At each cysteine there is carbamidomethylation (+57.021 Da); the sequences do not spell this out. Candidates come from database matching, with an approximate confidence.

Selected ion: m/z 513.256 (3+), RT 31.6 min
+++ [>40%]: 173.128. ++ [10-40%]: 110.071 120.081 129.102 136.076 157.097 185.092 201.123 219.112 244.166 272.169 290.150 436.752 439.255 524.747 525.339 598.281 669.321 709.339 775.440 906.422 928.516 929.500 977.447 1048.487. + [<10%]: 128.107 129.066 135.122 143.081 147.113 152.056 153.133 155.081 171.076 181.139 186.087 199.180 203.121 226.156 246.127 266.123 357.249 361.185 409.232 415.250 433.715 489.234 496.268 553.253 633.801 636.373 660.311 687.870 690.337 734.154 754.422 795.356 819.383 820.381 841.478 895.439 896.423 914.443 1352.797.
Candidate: TVAAFAASEGHSHPR
Chance of being right: 0.99
Not ruled out: none found
Calculated mass: 1536.7433 Da
Explained intensity: 57%
Backbone bonds with an ion: 10 of 14
Ion assignments:
173.128 → a2
120.081 → Imm-F
201.123 → b2
244.166 → a3
669.321 → y13^2
906.422 → y8
977.447 → y9
598.281 → y11^2
272.169 → y2
290.150 → internal AAF
524.747 → y10^2
1048.487 → y10
110.071 → Imm-H
219.112 → internal AF
633.801 → b13^2
690.337 → y6
496.268 → y4
489.234 → y9^2
143.081 → internal AA
819.383 → y7
361.185 → internal AAFA
660.311 → y13-H2O^2
409.232 → y3

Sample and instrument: Origin (species): Homo sapiens. Recorded for this sample: run type: fraction series; material: primary fibroblasts, quiescent; genotype: mixed 1:1: Atg5 knockout and wild type with vector; method: SILAC 13C6 Arg/Lys heavy (wild type) vs light (Atg5-/-), high-pH fractionation, Q Exactive; silac mix: heavy wild type plus vector, light Atg5-/-; fraction: fraction 4. Fragmented by HCD.